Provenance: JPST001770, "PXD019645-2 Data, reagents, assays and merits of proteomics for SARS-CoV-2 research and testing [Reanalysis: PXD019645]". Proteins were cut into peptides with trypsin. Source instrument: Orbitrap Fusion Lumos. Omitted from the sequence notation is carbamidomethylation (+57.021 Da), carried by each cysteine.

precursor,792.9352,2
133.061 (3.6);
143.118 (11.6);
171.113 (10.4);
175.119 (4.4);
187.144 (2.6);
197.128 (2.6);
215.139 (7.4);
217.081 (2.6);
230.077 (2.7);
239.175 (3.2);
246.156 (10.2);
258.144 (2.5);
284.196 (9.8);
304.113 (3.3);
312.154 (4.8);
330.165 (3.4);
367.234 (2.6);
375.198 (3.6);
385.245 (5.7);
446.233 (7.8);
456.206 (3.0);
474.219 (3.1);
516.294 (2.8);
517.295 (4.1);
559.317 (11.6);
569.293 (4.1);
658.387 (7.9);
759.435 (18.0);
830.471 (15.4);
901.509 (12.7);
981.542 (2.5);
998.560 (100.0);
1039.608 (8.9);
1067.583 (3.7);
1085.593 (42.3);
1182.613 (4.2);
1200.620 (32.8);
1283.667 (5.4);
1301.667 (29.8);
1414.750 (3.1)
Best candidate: GLLTDSPAATVLAEAR
Reliability: almost certain
Mods: none
Chemical formula: C68H117N19O24
Calculated monoisotopic mass: 1583.8519 Da
Error: +2.5 ppm
Explained intensity: 92%
Backbone bonds with an ion: 14 of 15
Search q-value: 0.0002
Precursor neutral mass: 1583.856 Da
Ions assigned:
- a2, 143.12
- b2, 171.11
- y1, 175.12
- internal LT-CO, 187.14
- internal LT-H2O, 197.13
- internal LT, 215.14
- internal TD, 217.08
- y2, 246.16
- b3, 284.20
- internal TDS, 304.11
- internal LTD-H2O, 312.15
- internal LTD, 330.17
- b4-H2O, 367.23
- y3, 375.20
- b4, 385.25
- y4, 446.23
- y5, 559.32
- b6-H2O, 569.29
- y6, 658.39
- y7, 759.44
- y8, 830.47
- y9, 901.51
- y10-NH3, 981.54
- y10, 998.56
- y11-H2O, 1067.58
- y11, 1085.59
- y12-H2O, 1182.61
- y12, 1200.62
- y13-H2O, 1283.67
- y13, 1301.67
- y14, 1414.75